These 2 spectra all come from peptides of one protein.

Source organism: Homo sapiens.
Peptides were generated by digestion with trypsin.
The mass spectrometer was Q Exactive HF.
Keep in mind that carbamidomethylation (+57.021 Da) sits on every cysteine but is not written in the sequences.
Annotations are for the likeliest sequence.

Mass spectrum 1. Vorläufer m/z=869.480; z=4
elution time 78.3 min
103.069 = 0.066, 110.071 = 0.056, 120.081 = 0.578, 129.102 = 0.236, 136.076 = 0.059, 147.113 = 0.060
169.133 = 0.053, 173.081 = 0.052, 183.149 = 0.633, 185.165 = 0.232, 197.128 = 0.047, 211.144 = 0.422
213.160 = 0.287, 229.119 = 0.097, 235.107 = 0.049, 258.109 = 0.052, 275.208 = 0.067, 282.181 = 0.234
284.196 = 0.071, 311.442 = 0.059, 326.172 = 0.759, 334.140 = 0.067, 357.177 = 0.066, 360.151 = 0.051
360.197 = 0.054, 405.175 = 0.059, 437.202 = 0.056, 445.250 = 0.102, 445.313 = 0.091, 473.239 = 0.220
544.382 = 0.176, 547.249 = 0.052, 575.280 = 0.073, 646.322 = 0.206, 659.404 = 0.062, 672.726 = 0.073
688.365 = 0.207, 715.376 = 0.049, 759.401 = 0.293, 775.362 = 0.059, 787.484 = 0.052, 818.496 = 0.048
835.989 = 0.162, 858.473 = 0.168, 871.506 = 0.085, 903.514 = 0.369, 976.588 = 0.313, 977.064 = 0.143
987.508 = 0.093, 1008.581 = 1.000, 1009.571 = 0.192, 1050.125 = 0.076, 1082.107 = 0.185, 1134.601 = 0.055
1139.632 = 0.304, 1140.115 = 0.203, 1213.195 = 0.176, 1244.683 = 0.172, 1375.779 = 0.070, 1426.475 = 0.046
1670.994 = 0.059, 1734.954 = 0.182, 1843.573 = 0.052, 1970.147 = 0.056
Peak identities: y(19)^2 (1008.581), int VEP (326.172), int PI-CO (183.149), imm. F (120.081), int PI (211.144), y(17)^2 (903.514), y(19)-CH4SO^2 (976.588), y(21)^2 (1139.632), b(8) (759.401), b(2) (213.160), y(1)-H2O (129.102), int PIA (282.181), a(2) (185.165), int PIDF (473.239), b(7) (688.365), y(20)^2 (1082.107), y(16) (1734.954), y(5) (544.382), y(23)^2 (1244.683), b(9) (858.473), int VE (229.119), b(10) (987.508), y(4) (445.313), y(19)^3 (672.726), b(3) (284.196), y(13) (1375.779), y(2) (275.208), int FAD (334.140), int DAAV (357.177), y(6) (659.404), y(1) (147.113), int AFAD (405.175), imm. Y (136.076), int M[Oxidation]VL (360.197), int PV-CO (169.133), int ADA (258.109), int YA (235.107), int PV (197.128)
Plausible peptides:
#1 IVAFADAAVEPIDFPIAPVYAASM[Oxidation]VLKDVGLKK, confident, 99%

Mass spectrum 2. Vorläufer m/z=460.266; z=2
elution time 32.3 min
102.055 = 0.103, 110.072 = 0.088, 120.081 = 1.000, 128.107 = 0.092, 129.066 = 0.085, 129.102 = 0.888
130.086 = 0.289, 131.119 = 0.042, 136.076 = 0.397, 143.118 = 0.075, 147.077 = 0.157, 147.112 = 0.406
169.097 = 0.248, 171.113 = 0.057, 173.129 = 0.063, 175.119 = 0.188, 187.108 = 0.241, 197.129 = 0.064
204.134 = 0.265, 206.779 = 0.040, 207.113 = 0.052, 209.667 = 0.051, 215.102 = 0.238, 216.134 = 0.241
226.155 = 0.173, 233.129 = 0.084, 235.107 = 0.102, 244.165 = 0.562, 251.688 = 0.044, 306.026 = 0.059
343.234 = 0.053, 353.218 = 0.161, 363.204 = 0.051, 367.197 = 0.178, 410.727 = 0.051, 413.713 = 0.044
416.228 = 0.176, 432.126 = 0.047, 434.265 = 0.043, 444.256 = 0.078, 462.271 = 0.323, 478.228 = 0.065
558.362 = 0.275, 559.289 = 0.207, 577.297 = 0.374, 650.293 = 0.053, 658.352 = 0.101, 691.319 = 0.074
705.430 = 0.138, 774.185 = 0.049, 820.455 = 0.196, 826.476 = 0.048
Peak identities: imm. F (120.081), y(1)-H2O (129.102), y(2) (244.165), y(1) (147.112), b(5) (577.297), int FSKV (462.271), y(1)-NH3 (130.086), y(5) (558.362), a(2) (187.108), int SK (216.134), b(2) (215.102), b(5)-H2O (559.289), y(7) (820.455), y(2)-H2O (226.155), y(6)^2 (353.218), y(6) (705.430), int FS (235.107), b(6)-H2O (658.352), int DFSK (478.228), int VP (197.129), y(3) (343.234), int FS-CO (207.113), int FSK (363.204), y(7)^2 (410.727)
Plausible peptides:
#1 VDFSKVPK, confident, 99%

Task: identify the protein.
Acetyl-CoA acetyltransferase, mitochondrial (ACAT1, P24752).

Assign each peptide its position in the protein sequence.
VDFSKVPK (259-266), IVAFADAAVEPIDFPIAPVYAASMVLKDVGLKK (312-344).

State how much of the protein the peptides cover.
Coverage by residue: 41 of 427 (10%).